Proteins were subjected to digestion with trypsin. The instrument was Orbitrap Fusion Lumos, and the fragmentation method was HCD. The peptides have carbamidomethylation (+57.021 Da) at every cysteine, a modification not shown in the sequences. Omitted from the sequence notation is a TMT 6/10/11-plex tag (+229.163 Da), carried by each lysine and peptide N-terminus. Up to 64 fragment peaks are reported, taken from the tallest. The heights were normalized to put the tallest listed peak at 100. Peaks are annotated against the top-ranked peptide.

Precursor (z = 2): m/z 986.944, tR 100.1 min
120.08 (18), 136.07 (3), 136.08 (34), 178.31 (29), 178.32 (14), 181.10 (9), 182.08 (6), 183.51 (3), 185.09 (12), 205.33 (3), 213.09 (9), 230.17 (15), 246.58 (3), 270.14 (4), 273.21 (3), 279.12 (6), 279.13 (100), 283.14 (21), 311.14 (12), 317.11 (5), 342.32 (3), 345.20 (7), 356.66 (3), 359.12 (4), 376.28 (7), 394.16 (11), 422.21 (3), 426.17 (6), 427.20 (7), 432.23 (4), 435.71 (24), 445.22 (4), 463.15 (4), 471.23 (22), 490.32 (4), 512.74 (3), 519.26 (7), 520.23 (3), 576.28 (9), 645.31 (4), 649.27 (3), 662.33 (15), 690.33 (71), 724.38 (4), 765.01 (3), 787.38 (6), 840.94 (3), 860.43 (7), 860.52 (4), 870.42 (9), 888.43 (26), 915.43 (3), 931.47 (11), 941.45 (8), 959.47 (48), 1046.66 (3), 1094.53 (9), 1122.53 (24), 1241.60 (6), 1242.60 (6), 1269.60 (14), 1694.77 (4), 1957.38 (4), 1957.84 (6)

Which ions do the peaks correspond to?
[(120.08, "imm F"), (136.08, "imm Y"), (182.08, "y(1)"), (185.09, "internal-DP-CO"), (213.09, "internal-DP"), (230.17, "whole tag"), (270.14, "internal-PTA"), (279.13, "y(2)"), (283.14, "internal-YF-CO"), (311.14, "internal-YF"), (345.20, "b(1)"), (394.16, "y(3)"), (426.17, "internal-YFD"), (432.23, "b(2)"), (519.26, "b(3)"), (576.28, "b(4)"), (662.33, "a(5)"), (690.33, "b(5)"), (787.38, "b(6)"), (860.43, "a(7)"), (870.42, "b(7)-H2O"), (888.43, "b(7)"), (931.47, "a(8)"), (941.45, "b(8)-H2O"), (959.47, "b(8)"), (1094.53, "a(9)"), (1122.53, "b(9)"), (1241.60, "a(10)"), (1242.60, "a(10) 13C"), (1269.60, "b(10)"), (1694.77, "b(13)")]

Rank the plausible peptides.
DSSGNPTAYFYFDPY
Match confidence: very high

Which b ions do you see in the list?
b1, b2, b3, b4, b5, b6, b7, b8, b9, b10 and b13.

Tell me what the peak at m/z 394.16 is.
m/z 394.16 is identified as y(3), representing the last 3 residues (DPY), charge 1+.

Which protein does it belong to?
Probable cytosolic oligopeptidase A (CYOP, Q949P2), residues 408 to 422; number of other genes with the same peptide: 1.

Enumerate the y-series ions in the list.
y1, y2 and y3.